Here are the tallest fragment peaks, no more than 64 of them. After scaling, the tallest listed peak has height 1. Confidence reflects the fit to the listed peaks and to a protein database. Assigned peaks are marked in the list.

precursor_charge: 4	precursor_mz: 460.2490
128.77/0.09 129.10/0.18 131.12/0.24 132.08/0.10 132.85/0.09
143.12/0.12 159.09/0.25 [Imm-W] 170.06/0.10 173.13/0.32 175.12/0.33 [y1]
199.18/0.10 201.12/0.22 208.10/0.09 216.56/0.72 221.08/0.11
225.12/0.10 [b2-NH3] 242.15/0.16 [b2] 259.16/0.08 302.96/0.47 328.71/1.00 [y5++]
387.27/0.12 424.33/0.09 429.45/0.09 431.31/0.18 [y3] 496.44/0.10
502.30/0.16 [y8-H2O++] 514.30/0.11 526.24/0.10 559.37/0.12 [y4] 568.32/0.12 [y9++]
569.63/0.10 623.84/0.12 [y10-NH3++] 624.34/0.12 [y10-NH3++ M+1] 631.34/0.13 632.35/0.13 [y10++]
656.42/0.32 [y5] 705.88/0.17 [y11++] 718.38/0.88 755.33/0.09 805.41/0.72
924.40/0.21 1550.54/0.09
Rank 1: LQWFQNHLDPQKKR [0.99]
Modifications: none
Theoretical neutral mass: 1836.9747 Da
Precursor mass error: -4.3 ppm
Share of listed intensity explained: 36%
Cleavages seen: 8 of 13
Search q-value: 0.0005
Order not fixed by the main ion series: L1-Q2, N6-D9

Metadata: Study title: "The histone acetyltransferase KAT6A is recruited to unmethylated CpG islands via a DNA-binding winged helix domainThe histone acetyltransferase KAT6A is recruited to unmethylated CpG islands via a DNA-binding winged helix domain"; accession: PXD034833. The sample under study is from Homo sapiens. Conditions of this sample: strain: HEK293; material: cells; extract: FLAG immunoprecipitation. Protease: trypsin. Precursors were fragmented using HCD; instrument: Q Exactive HF.